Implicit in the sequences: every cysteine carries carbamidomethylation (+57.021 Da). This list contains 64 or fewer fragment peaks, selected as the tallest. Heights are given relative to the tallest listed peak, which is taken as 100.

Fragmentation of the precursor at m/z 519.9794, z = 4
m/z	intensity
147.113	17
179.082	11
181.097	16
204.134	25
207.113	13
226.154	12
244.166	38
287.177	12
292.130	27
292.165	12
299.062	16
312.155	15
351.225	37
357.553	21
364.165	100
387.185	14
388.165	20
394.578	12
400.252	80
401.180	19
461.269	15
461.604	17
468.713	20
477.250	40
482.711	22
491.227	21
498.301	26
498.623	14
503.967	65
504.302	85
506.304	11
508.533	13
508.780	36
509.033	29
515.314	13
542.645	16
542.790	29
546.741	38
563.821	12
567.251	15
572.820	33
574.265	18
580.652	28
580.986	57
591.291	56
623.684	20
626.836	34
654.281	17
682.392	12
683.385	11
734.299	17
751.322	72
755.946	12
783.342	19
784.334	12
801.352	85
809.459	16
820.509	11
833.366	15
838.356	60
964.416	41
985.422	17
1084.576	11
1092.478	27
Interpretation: KHDADSFYQFSCNICGK
Confidence in the match: confident
Elemental formula: C89H129N25O29S2; Theoretical neutral mass: 2075.8829 Da; Precursor error: +2.7 ppm
Fragment matches: y3 364.17 | b7 801.35 | y6 751.32 | y7 838.36 | y5 591.29 | b8 964.42 | y4 477.25 | b9^2 546.74 | b9 1092.48 | int(YQ) 292.13 | y2 204.13 | b8^2 482.71 | int(CNI) 388.17 | b7-H2O 783.34 | b7^2 401.18 | y5-NH3 574.27 | y6-NH3 734.30 | b6 654.28 | y1 147.11 | y8 985.42 | b5 567.25

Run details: The biological source of the sample is Homo sapiens. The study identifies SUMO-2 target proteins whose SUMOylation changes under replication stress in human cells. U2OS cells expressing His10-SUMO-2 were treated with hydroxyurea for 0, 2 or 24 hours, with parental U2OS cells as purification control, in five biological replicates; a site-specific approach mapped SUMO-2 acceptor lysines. The sample: strain: U2OS; treatment: untreated; time: 0 h; extract: His10-SUMO-2 conjugate purification (denaturing). The digestion used trypsin. Ion dissociation was performed by HCD.